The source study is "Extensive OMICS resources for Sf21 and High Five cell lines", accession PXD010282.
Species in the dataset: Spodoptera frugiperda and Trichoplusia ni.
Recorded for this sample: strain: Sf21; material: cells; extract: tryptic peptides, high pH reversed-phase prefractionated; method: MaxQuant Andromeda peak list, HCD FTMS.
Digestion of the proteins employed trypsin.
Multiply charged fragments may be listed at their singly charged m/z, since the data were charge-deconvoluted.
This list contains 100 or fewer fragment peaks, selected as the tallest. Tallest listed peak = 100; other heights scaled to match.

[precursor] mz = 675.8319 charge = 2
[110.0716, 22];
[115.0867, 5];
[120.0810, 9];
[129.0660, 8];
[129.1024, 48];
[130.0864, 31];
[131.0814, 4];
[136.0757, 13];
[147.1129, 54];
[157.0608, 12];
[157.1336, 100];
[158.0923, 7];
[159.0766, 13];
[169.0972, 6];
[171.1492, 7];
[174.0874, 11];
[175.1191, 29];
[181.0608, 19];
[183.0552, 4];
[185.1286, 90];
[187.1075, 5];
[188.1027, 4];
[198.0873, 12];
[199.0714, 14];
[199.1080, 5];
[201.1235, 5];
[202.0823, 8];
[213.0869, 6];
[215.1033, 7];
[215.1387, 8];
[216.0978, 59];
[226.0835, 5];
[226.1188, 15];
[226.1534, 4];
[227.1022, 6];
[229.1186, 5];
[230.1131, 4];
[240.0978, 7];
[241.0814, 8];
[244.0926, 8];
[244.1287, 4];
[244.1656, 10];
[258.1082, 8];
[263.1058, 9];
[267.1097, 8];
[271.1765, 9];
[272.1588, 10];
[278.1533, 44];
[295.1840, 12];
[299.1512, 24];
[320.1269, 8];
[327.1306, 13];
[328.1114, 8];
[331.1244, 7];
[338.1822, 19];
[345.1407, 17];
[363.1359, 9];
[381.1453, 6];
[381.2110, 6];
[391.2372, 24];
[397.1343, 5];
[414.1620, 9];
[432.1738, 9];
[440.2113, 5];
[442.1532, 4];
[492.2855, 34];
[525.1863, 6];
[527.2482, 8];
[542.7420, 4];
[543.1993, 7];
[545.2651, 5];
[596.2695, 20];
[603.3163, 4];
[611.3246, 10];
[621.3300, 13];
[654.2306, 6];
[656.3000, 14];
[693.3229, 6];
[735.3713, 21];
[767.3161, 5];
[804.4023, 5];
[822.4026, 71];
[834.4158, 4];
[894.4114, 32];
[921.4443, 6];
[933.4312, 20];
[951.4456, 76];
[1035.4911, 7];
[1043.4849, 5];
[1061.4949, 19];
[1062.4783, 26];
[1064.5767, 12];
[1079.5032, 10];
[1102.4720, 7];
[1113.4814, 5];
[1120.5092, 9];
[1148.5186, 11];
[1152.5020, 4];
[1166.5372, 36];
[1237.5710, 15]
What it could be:
#1 LASQESNETLMK | secure
Molecular formula: C55H95N15O22S; Theoretical neutral mass: 1349.6497 Da; Intensity explained: 64%; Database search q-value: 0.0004; Residues whose order the peaks leave open: none
Ion assignments:
y1: 147.1129
y2: 278.1533
y3: 391.2372
y4: 492.2855
y5: 621.3300
y6: 735.3713
y7: 822.4026
y8: 951.4456
y9: 1079.5032
y10: 1166.5372
y11: 1237.5710
b2: 185.1286
b3: 272.1588
y1-H2O: 129.1024
y1-NH3: 130.0864
y5-H2O: 603.3163
y8-H2O: 933.4312
y9-H2O: 1061.4949
y9-NH3: 1062.4783
y10-H2O: 1148.5186
a2: 157.1336
a3: 244.1656
int(AS-CO): 131.0814
int(AS): 159.0766
int(SN-CO): 174.0874
int(SQ-CO): 188.1027
int(SQ-H2O): 198.0873
int(SN): 202.0823
int(TL): 215.1387
int(SQ): 216.0978
int(NE-H2O): 226.0835
int(QE-CO): 230.1131
int(QE-H2O): 240.0978
int(NE): 244.0926
int(QE): 258.1082
int(SQE-H2O): 327.1306
int(ESN): 331.1244
int(SQE): 345.1407
int(SQES): 432.1738